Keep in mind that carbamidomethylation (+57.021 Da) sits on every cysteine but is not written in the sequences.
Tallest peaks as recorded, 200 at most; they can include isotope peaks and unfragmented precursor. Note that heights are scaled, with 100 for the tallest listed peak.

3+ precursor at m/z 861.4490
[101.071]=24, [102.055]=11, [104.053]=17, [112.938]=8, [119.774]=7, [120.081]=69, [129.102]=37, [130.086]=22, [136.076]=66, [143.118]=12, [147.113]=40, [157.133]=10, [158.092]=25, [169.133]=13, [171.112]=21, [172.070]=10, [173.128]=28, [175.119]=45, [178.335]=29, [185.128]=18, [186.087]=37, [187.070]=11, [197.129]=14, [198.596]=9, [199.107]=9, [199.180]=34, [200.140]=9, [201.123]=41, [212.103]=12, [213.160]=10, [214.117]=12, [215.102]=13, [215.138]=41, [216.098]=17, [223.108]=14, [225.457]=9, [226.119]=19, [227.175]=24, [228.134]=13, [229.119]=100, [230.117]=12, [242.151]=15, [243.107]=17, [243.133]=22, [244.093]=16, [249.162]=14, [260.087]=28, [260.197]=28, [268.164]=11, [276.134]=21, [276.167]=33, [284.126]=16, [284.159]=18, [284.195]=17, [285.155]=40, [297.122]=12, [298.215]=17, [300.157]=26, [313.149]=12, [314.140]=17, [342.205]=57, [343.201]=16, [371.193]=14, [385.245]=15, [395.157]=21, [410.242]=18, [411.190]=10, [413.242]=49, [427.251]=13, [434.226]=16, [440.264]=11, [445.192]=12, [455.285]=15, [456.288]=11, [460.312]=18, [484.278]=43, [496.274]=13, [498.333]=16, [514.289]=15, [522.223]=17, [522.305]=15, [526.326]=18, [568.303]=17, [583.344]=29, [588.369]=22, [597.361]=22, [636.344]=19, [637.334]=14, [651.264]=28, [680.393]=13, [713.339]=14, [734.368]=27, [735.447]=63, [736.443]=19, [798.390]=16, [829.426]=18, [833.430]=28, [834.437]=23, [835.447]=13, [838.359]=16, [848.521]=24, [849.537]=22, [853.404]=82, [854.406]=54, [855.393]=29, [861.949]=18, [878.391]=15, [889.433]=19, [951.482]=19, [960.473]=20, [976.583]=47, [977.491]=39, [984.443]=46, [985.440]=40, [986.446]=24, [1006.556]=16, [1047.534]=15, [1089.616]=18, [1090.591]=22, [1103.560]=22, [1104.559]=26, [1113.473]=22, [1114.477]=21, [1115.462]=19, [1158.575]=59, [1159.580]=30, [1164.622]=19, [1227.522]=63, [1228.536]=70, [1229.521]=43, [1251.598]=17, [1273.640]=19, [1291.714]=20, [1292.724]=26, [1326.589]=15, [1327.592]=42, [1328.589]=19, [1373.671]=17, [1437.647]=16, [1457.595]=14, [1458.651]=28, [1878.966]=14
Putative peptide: SGDYVEIGGVAGSVDSIQIFQTVLK, very high
Calculated mass: 2581.3275 Da | Precursor mass error: -0.9 ppm | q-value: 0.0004 | Source protein: Small-conductance mechanosensitive channel (VC_0480, Q9KUN5) | Species: Vibrio cholerae | Order taken from the database: S1-D3, Y4-V5, I7-G9, V10-V14, D15-I17, T22-V23
Fragment ions: 147.113 [y_1]; 260.197 [y_2]; 460.312 [y_4]; 588.369 [y_5]; 735.447 [y_6]; 848.521 [y_7]; 976.583 [y_8]; 1291.714 [y_11]; 260.087 [b_3]; 522.223 [b_5]; 651.264 [b_6]; 878.391 [b_9]; 129.102 [y_1-H2O]; 130.086 [y_1-NH3]; 101.071 [imm(Q)]; 102.055 [imm(E)]; 120.081 [imm(F)]; 136.076 [imm(Y)]; 736.443 [y_6 13C]; 1292.724 [y_11 13C]

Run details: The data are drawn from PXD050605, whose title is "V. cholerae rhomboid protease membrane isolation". Sample source (organism): Vibrio cholerae O1 biovar El Tor str. N16961. Experimental condition: strain: N16961; material: membrane fraction; fraction: gel band 10. The digestion used trypsin. The measurements were made on Orbitrap Fusion Lumos.